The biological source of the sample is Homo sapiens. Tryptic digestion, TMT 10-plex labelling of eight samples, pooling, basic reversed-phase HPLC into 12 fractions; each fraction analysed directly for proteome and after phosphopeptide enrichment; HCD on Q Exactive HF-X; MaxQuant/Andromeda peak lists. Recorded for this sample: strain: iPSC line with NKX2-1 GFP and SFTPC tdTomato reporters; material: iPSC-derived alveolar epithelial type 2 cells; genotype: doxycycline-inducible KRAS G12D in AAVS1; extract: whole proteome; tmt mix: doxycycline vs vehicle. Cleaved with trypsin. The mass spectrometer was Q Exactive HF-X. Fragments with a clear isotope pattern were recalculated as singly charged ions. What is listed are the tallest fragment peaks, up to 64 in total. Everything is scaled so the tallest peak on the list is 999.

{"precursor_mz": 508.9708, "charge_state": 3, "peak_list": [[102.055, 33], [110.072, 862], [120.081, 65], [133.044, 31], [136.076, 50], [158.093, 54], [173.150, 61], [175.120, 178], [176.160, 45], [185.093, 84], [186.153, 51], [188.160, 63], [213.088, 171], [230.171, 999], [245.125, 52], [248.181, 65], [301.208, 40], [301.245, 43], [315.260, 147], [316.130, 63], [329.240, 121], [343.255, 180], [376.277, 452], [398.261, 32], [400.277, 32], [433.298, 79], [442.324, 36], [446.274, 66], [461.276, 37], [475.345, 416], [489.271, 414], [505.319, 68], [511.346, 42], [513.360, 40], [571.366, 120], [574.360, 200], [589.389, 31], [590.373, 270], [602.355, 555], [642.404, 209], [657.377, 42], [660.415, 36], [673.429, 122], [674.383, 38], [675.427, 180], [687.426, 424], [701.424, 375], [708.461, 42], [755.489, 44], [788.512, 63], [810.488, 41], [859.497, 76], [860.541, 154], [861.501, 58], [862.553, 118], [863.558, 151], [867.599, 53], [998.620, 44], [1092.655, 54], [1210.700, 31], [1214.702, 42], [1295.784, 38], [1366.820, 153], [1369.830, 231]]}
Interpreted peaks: 376.277 is y1 +K(tmt), 475.345 is y2 +V, 590.373 is y3 +D, 687.426 is y4 +P, 329.240 is b1 +(tmt)-V, 489.271 is b2 +C(cam), 602.355 is b3 +L, 701.424 is b4 +V, 301.245 is a1, 461.276 is a2, 574.360 is a3, 673.429 is a4, 185.093 is int. PD-CO, 213.088 is int. PD, 110.072 is imm. H, 133.044 is imm. C(cam), 230.171 is whole tag
Likeliest peptide: (tmt)-VC(cam)LVHPDVK(tmt) [near certain, 99%]
Theoretical neutral mass: 1523.8900 Da
Bond coverage: 8 of 8
Protein: Putative GTP-binding protein 6 (GTPBP6, O43824)
Position in protein: 98-106
Observed mass: 1523.891 Da
Residues the ladder does not order: none